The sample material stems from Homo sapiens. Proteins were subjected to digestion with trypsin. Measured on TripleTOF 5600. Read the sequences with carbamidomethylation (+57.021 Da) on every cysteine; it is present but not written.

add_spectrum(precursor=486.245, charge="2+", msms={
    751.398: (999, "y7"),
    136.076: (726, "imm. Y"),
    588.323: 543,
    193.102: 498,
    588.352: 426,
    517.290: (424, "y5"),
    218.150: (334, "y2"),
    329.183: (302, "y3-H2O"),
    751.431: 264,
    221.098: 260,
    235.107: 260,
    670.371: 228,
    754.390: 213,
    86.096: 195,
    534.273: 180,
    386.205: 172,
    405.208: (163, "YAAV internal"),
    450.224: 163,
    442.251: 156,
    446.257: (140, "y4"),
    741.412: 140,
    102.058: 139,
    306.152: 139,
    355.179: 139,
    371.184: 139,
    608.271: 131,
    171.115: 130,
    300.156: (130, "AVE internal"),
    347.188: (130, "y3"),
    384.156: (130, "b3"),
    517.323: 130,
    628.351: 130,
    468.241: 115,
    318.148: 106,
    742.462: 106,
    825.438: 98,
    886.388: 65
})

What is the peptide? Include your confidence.
1. GYYAAVEAK (confident)

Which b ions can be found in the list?
b3.

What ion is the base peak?
It is y7 at m/z 751.398: the last 7 residues (YAAVEAK), charge 1+.

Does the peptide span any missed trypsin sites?
No, none.

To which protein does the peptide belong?
Superkiller complex protein 2 (SKIC2, Q15477), residues 517 to 525.